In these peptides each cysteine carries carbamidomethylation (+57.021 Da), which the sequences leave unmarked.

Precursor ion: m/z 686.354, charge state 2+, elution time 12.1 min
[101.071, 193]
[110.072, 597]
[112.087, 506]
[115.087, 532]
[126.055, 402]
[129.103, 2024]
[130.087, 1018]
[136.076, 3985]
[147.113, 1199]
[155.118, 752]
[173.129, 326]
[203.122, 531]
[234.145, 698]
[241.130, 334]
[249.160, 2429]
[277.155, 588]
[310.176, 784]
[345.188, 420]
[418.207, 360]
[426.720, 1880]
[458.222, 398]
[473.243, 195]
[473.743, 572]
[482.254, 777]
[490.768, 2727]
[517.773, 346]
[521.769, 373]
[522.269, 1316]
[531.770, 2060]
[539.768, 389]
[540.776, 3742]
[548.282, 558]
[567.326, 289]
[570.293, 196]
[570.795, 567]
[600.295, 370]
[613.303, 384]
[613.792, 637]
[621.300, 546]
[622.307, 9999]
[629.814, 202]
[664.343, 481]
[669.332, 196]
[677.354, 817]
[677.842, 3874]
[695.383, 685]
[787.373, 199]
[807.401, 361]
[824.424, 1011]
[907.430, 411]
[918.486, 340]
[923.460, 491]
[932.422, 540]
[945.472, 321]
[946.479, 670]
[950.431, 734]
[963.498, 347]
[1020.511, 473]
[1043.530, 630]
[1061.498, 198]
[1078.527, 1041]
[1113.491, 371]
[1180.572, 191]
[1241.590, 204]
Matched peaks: y1 147.113, y2 310.176, y4 567.326, y5 695.383, y6 824.424, y7++ 490.768, y9++ 629.814, b2 277.155, b4 548.282, b8++ 531.770, b9++ 613.303, y1-H2O 129.103, y1-NH3 130.087, y6-NH3 807.401, y7-NH3 963.498, y7-NH3++ 482.254, y8-NH3 1078.527, y8-NH3++ 539.768, y9-NH3 1241.590, y9-NH3++ 621.300, b6-H2O 787.373, a2 249.160, precursor-H2O++ 677.354, precursor-NH3++ 677.842, imm Q 101.071, imm R-NH3 112.087, imm Y 136.076
Candidate: IYDREQTRYK 99%
Mods: none; Chemical formula: C60H94N18O19; Theoretical neutral mass: 1370.6943 Da; Intensity explained: 48%; Cleavages seen: 8 of 9

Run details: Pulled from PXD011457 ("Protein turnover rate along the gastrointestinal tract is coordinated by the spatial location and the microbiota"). This sample is of Mus musculus origin. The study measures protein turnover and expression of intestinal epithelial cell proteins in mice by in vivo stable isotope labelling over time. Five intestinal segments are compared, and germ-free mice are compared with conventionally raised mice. Conditions of this sample: fraction: SAX fraction pH 11. Enzyme: trypsin. Dissociation method: HCD.